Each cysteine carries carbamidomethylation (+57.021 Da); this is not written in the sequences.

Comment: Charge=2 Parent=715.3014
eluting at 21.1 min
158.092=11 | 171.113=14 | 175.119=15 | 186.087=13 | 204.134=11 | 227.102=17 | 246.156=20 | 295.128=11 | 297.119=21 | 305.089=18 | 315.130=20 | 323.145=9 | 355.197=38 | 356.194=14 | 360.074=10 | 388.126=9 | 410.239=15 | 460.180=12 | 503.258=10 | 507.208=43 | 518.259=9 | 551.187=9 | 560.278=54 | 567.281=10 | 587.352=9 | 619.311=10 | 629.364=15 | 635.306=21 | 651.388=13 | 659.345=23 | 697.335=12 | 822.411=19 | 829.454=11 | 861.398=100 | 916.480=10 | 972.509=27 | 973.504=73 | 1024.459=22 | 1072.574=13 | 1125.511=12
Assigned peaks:
mz,ion
295.13,y2
305.09,b3
355.20,int(PEK)
388.13,b4-H2O
507.21,y4
518.26,int(YPEK)
551.19,b5-H2O
635.31,y5
861.40,y7
1024.46,y8
1125.51,y9
Rank 1: SGCTYPEKPDFE
Posterior probability: 0.99
Chemical formula: C62H88N14O23S; Theoretical neutral mass: 1428.5867 Da; Error: +1.0 ppm; Explained intensity: 36%; Bond coverage: 6 of 11; Protein match: Adenosine kinase (LOC104230519, A0A1U7X455); Position in protein: 329-340; Order not fixed by the main ion series: S1-C3, P6-E7, P9-D10, F11-E12

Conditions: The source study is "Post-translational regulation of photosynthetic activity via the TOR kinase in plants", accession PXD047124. Sample: Nicotiana benthamiana. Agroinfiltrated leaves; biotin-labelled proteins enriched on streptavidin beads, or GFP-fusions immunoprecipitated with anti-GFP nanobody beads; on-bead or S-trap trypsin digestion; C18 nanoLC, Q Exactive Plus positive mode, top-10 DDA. Sample conditions: material: leaf; treatment: biotin labelling; time: 2 h; extract: streptavidin enrichment of biotinylated proteins. The proteins were cleaved with trypsin. The method of fragmentation was HCD.